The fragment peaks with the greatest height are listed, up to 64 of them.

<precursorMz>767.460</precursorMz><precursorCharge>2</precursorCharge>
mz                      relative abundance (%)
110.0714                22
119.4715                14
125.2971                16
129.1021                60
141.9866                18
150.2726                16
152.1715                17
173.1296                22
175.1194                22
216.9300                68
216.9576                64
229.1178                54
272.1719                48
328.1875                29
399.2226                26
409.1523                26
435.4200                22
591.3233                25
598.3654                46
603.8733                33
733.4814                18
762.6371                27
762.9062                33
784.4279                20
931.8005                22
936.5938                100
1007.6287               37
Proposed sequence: DLVAQAPLKPKTPR
Conf.: 99%
Next best: none
Molecular formula: C69H120N20O19
From protein: Metastasis-associated protein MTA2 (Mta2, Q9R190)
Location: 523-536
Precursor neutral mass: 1532.905 Da
Fragment matches:
mz,ion
936.59,y8
229.12,b2
272.17,y2
598.37,y5
1007.63,y9
603.87,y11^2
328.19,b3
399.22,b4
175.12,y1

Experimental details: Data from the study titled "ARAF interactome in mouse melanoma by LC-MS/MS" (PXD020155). Taxon: Mus musculus. Sample conditions: strain: NRAS-mutated mouse melanoma cells; material: cultured melanoma cells; medium: HAM F-12 with 10% fetal bovine serum; extract: anti-ARAF immunoprecipitation, on-bead tryptic digest. Protease: trypsin. How were the spectra acquired? On Q Exactive HF-X, using HCD.